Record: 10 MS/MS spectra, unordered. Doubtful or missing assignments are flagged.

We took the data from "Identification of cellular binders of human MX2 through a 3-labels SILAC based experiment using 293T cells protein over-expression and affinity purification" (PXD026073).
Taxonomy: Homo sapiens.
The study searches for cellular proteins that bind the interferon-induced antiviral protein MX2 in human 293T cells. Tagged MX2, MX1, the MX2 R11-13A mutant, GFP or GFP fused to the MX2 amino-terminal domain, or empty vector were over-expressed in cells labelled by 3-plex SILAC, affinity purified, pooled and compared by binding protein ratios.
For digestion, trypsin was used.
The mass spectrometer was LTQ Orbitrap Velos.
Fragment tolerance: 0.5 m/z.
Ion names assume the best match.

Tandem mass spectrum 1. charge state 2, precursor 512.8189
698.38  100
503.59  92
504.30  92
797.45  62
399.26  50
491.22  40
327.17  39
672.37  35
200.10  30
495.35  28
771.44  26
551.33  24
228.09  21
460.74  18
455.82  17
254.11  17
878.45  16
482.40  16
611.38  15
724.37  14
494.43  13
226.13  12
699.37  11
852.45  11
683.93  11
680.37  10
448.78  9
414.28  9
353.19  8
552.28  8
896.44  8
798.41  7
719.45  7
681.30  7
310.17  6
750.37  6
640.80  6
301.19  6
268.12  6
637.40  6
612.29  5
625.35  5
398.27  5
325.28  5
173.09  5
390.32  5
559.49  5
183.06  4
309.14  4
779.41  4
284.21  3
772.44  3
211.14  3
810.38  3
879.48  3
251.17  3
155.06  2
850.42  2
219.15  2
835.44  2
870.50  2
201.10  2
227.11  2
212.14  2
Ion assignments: none
Candidates: no peptide assigned

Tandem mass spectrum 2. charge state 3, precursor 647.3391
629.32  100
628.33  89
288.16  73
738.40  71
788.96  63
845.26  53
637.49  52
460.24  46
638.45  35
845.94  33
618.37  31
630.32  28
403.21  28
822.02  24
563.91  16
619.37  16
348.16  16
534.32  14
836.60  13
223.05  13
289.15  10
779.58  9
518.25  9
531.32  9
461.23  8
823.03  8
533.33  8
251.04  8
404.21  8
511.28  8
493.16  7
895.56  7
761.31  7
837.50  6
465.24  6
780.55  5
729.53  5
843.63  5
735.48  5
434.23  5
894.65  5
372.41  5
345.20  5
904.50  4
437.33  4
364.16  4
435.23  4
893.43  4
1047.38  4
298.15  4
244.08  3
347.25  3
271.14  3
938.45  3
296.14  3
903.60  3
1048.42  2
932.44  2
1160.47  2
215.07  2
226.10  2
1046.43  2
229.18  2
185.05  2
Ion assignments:
223.05 → a2
251.04 → b2
296.14 → y2-NH3
364.16 → b3
460.24 → y11+++
465.24 → b4
511.28 → y4-NH3
534.32 → b9++ or a5
618.37 → y15+++
738.40 → y12++
788.96 → y13++
836.60 → y14-H2O++
845.26 → y14++
895.56 → b15++
938.45 → b8
Candidates:
1) SYLTPVR(+6.02)DEESESQR(+6.02)K(+4.03), 0.99
Matched intensity: 33% | Bond coverage: 7 of 15 | Species: Homo sapiens

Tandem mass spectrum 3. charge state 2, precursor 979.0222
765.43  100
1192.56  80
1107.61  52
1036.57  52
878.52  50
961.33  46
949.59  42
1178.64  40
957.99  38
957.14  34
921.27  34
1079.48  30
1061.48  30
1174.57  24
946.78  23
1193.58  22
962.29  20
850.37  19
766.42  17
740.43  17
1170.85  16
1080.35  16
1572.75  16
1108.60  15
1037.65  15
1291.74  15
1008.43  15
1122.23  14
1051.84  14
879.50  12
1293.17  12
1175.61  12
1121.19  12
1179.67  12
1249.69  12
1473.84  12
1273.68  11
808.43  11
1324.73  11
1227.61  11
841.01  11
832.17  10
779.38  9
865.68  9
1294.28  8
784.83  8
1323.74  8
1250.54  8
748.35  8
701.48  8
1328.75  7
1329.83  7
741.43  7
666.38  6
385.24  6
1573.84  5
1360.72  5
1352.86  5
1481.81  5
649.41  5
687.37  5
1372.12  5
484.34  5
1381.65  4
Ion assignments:
385.24 → y3
484.34 → y4
666.38 → b6
748.35 → y7-NH3
765.43 → y7
766.42 → y7 13C
779.38 → b7
850.37 → b8
878.52 → y8
879.50 → y8 13C
921.27 → b9
949.59 → y9
1008.43 → b10
1036.57 → y10
1037.65 → y10 13C
1061.48 → b11-H2O
1079.48 → b11
1080.35 → b11 13C
1107.61 → y11
1108.60 → y11 13C
1174.57 → b12-H2O
1175.61 → b12-H2O 13C
1178.64 → y12
1179.67 → y12 13C
1192.56 → b12
1193.58 → b12 13C
1273.68 → y13-H2O
1291.74 → y13
1360.72 → b14
1473.84 → b15
1572.75 → b16
1573.84 → b16 13C
Candidates:
1) YAIC(+57.02)SALAASALPALVM(+15.99)SK(+4.03), 0.99
Matched intensity: 66% | Bond coverage: 10 of 18 | Species: Homo sapiens

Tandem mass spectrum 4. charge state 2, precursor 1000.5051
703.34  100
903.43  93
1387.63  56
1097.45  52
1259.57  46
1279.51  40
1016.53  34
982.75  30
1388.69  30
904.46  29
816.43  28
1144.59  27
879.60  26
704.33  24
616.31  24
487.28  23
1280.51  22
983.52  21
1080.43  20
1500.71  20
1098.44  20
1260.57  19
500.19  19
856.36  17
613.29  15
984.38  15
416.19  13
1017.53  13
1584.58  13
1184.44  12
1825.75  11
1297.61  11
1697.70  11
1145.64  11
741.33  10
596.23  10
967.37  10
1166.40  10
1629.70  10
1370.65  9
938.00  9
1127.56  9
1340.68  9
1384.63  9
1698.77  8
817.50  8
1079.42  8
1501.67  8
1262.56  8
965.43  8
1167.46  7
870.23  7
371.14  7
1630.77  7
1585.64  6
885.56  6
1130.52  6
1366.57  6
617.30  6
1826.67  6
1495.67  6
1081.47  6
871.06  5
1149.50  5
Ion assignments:
371.14 → b3
416.19 → y3
487.28 → y4
500.19 → b4
596.23 → b5-NH3
613.29 → b5
616.31 → y5
617.30 → y5 13C
703.34 → y6
704.33 → y6 13C
741.33 → b6
816.43 → y7
817.50 → y7 13C
856.36 → b7
879.60 → y15++
885.56 → y8-H2O
903.43 → y8
904.46 → y8 13C
967.37 → b8-NH3
1016.53 → y9
1017.53 → y9 13C
1079.42 → b9-H2O
1080.43 → b9-NH3
1081.47 → b9-NH3 13C
1097.45 → b9
1098.44 → b9 13C
1127.56 → y10-NH3
1144.59 → y10
1145.64 → y10 13C
1184.44 → b10
1259.57 → y11
1260.57 → y11 13C
1279.51 → b11-H2O
1280.51 → b11-H2O 13C
1297.61 → b11
1366.57 → b12-H2O
1370.65 → y12-NH3
1384.63 → b12
1387.63 → y12
1388.69 → y12 13C
1495.67 → b13-H2O
1500.71 → y13
1501.67 → y13 13C
1584.58 → b14
1585.64 → b14 13C
1629.70 → y14
1630.77 → y14 13C
1697.70 → b15
1698.77 → b15 13C
1825.75 → b16
1826.67 → b16 13C
Candidates:
1) (+57.02)-GQQEIQDQLSLSEALQR, 0.70

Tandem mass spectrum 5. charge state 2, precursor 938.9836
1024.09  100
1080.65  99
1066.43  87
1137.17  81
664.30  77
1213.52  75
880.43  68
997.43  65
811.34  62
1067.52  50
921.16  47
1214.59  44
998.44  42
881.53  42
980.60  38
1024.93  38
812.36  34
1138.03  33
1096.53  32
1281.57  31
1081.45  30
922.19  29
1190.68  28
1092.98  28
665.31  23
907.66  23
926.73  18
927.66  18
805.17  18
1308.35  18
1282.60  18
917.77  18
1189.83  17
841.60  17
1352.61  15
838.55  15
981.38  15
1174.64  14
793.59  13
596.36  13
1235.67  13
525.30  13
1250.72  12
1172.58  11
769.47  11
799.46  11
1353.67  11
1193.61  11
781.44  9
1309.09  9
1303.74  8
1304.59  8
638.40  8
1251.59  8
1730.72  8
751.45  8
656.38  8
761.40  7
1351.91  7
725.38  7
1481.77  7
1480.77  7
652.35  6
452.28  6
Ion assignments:
452.28 → y4
525.30 → b4
596.36 → b5
664.30 → y6
665.31 → y6 13C
781.44 → b7
805.17 → y14++
811.34 → y7
812.36 → y7 13C
880.43 → b8
881.53 → b8 13C
997.43 → y8
998.44 → y8 13C
1066.43 → b9
1067.52 → b9 13C
1096.53 → y9
1213.52 → b10
1214.59 → b10 13C
1281.57 → y11
1282.60 → y11 13C
1352.61 → y12
1353.67 → y12 13C
1480.77 → y13
1481.77 → y13 13C
1730.72 → b15
Candidates:
1) (+42.01)-IIQQAGQVWFPDSAFK, 0.90
Matched intensity: 49% | Bond coverage: 10 of 15 | Species: Homo sapiens

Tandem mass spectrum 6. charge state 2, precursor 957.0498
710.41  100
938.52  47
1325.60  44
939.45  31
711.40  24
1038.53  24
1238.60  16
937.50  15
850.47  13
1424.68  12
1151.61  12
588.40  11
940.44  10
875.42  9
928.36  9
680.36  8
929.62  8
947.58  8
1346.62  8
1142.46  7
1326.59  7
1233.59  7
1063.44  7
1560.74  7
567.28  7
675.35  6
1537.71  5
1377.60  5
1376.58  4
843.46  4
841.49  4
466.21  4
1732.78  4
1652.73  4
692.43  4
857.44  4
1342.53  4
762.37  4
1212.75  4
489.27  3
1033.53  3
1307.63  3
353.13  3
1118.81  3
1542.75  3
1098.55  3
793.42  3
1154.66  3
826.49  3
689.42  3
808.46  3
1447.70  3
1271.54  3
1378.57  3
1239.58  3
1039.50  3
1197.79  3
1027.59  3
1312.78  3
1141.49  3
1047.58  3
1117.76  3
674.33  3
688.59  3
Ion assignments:
353.13 → y3
466.21 → y4
489.27 → b5
567.28 → y5
588.40 → b6
675.35 → b7
680.36 → y6
762.37 → b8
793.42 → y7
850.47 → y8
857.44 → b9-H2O
875.42 → b9
937.50 → y9
1038.53 → y10
1039.50 → y10 13C
1063.44 → b11
1151.61 → y11
1233.59 → b13
1238.60 → y12
1239.58 → y12 13C
1307.63 → y13-H2O
1325.60 → y13
1326.59 → y13 13C
1346.62 → b14
1424.68 → y14
1447.70 → b15
1537.71 → y15
1542.75 → b16-H2O
1560.74 → b16
1652.73 → y16
1732.78 → b18
Candidates:
1) AGK(+4.03)DLVSSLTSGLLTIGDR(+6.02), 0.99
Matched intensity: 45% | Bond coverage: 15 of 18 | Species: Homo sapiens

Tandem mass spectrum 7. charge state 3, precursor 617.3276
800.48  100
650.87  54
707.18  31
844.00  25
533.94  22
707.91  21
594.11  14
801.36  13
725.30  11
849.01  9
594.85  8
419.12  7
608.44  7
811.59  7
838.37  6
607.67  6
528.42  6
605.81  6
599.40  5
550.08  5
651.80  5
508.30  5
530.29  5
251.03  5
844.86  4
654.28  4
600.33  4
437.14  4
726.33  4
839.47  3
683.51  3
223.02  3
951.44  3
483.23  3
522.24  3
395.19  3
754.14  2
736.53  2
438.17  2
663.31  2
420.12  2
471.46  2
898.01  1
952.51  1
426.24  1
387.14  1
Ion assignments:
223.02 → a2
251.03 → b2
419.12 → b3-H2O
420.12 → b3-H2O 13C
437.14 → b3
530.29 → y9++
533.94 → y13+++
594.11 → y10++
650.87 → y11++
663.31 → b5
683.51 → b11++
707.18 → y12++
800.48 → y13++
844.00 → y14++
Candidates:
1) YSWLLQEQSETATK(+4.03)R(+6.02), 0.90
Matched intensity: 63% | Bond coverage: 7 of 14 | Species: Homo sapiens

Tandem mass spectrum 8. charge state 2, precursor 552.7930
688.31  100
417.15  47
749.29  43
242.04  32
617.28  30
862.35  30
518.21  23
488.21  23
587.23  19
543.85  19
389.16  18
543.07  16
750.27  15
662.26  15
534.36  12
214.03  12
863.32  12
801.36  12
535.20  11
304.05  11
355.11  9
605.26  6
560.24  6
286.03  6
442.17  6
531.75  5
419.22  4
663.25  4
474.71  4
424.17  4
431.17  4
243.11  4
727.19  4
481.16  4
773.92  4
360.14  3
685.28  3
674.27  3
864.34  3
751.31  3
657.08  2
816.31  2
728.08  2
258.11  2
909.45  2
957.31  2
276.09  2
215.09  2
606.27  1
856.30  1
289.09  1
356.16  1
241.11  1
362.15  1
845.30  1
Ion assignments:
276.09 → a2
286.03 → b2-H2O
289.09 → y2
304.05 → b2
360.14 → y3
389.16 → a3
417.15 → b3
431.17 → y4
474.71 → y9++
488.21 → b4
518.21 → y5
543.85 → p-H2O++
587.23 → b5
617.28 → y6
674.27 → b6
688.31 → y7
801.36 → y8
816.31 → b8
Candidates:
1) (+42.01)-NFIAVSAANR, 0.90
Matched intensity: 53% | Bond coverage: 8 of 9 | Species: Homo sapiens

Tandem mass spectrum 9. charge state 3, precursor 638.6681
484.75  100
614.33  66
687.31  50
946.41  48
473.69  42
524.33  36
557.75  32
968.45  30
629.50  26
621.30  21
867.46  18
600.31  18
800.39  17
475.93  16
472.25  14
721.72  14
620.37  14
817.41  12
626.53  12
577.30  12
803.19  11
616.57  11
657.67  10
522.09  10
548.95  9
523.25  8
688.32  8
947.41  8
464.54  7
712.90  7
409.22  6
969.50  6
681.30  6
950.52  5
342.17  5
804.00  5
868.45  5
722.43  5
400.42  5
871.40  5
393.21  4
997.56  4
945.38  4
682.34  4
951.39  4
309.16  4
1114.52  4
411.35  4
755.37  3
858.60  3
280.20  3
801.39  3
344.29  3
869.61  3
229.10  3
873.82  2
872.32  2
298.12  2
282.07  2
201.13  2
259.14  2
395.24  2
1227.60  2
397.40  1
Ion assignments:
309.16 → y2
344.29 → y5++
409.22 → b9++
472.25 → y3
473.69 → b10++
484.75 → y8++
522.09 → b11++
548.95 → b12-H2O++ or y9++
557.75 → b12++
600.31 → y4
657.67 → b14++
687.31 → y5
712.90 → b15-H2O++
721.72 → b15++
800.39 → y6
801.39 → y6 13C
803.19 → b16++
817.41 → b9
867.46 → b17++
871.40 → y7
872.32 → y7 13C
946.41 → b10
947.41 → b10 13C
950.52 → y8-H2O
968.45 → y8
969.50 → y8 13C
1114.52 → b12
1227.60 → b13
Candidates:
1) LR(+6.02)GPSGGGEEPALSQYQR(+6.02), 0.99
Matched intensity: 61% | Bond coverage: 9 of 17 | Species: Homo sapiens

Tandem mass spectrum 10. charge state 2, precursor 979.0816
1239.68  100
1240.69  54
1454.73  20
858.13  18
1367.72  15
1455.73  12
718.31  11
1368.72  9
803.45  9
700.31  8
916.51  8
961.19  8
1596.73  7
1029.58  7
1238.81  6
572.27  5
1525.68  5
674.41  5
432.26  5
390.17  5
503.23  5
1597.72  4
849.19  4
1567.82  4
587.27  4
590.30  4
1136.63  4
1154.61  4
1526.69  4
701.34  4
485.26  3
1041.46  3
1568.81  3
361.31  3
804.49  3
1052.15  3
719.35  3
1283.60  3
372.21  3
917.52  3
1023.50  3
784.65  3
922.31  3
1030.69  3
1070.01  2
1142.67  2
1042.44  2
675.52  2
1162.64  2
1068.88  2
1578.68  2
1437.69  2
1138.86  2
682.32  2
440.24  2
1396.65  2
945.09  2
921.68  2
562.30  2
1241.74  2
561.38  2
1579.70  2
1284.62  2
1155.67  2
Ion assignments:
361.31 → y3
372.21 → b3-H2O
390.17 → b3
432.26 → y4
485.26 → b4-H2O
503.23 → b4
561.38 → y5
562.30 → a5
572.27 → b5-H2O
590.30 → b5
674.41 → y6
675.52 → y6 13C
700.31 → b6-H2O
718.31 → b6
719.35 → b6 13C
803.45 → y7
804.49 → y7 13C
858.13 → y15++
916.51 → y8
917.52 → y8 13C
1023.50 → b9-H2O
1029.58 → y9
1030.69 → y9 13C
1041.46 → b9
1042.44 → b9 13C
1136.63 → b10-H2O
1142.67 → y10
1154.61 → b10
1155.67 → b10 13C
1239.68 → y11
1240.69 → y11 13C
1283.60 → b11
1284.62 → b11 13C
1367.72 → y12
1368.72 → y12 13C
1396.65 → b12
1437.69 → y13-NH3
1454.73 → y13
1455.73 → y13 13C
1525.68 → b13
1526.69 → b13 13C
1567.82 → y14
1596.73 → b14
1597.72 → b14 13C
Candidates:
1) EIFLSQPILLELEAPLK(+4.03), 0.99
Matched intensity: 86% | Bond coverage: 13 of 16